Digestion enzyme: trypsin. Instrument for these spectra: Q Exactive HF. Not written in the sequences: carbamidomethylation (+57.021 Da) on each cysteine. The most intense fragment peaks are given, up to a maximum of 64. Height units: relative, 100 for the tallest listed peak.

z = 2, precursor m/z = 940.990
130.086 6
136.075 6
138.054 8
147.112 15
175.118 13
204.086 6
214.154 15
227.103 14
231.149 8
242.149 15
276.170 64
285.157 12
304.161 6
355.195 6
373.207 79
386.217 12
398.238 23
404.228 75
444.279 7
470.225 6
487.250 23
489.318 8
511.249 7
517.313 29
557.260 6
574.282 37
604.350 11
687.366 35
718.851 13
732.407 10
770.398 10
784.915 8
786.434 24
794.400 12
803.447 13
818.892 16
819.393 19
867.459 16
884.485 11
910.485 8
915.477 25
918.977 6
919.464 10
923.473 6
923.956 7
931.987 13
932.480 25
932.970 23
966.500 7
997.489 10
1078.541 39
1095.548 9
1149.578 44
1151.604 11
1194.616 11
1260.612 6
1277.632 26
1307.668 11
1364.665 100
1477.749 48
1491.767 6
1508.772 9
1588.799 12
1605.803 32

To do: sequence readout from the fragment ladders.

Since the precursor at m/z 940.990 has charge 2+, its neutral mass is 1879.965 Da.

From the C-terminus, the y series, with water plus one proton (19.018) as its origin:
y1 147.112: +128.094 = K
y3 373.207: +226.095 = a gap that may be E + P (this step gives no order)
y4 487.250: +114.043 = N
y5 574.282: +87.032 = S
y6 687.366: +113.084 = L/I
y7 786.434: +99.068 = V
y8 915.477: +129.043 = E
y9 1078.541: +163.064 = Y
y10 1149.578: +71.037 = A
y11 1277.632: +128.054 = Q
y12 1364.665: +87.033 = S
y13 1477.749: +113.084 = L/I
MH+ minus the last y ion: 403.22 = residues left unassigned

Start at 1.007 (a proton) and follow the b series from the N-terminus:
b2 276.170: +275.163 = a gap that may be F + K (this step gives no order)
b3 404.228: +128.058 = Q
b4 517.313: +113.085 = L/I
b5 604.350: +87.037 = S
b6 732.407: +128.057 = Q
b7 803.447: +71.040 = A
b8 966.500: +163.053 = Y
b9 1095.548: +129.048 = E
b10 1194.616: +99.068 = V
b? 1508.772: +314.156 = a gap that may be K + W, or Q + W (this step gives no order)
Delta mass, final b ion to full peptide (MH+ minus water): 354.19 = residues left unassigned

Combined: [275.163]QLSQAYEVLSN[226.095]K. These steps give only the mass of each gap. L is written for L/I.

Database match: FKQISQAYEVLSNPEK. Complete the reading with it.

FK weighs 275.163, for the gap of 275.163.
PE weighs 226.095, for the gap of 226.095.
Total: 1879.968 Da calculated, 1879.965 Da from the precursor.

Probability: 99%
Interpreted peaks:
130.086: y1-NH3+
136.075: imm(Y)
147.112: y1+
214.154: int. QI-CO
227.103: int. PE
242.149: int. QI
276.170: b2+
355.195: y3-H2O+
373.207: y3+
386.217: b3-H2O+
404.228: b3+
470.225: y4-NH3+
487.250: y4+
489.318: a4+
517.313: b4+
557.260: y5-NH3+
574.282: y5+
604.350: b5+
687.366: y6+
732.407: b6+
786.434: y7+
803.447: b7+
867.459: y15++
915.477: y8+
931.987: parent-H2O++
932.480: parent-NH3++
966.500: b8+
1078.541: y9+
1095.548: b9+
1149.578: y10+
1194.616: b10+
1260.612: y11-NH3+
1277.632: y11+
1364.665: y12+
1477.749: y13+
1508.772: b13+
1588.799: b14-NH3+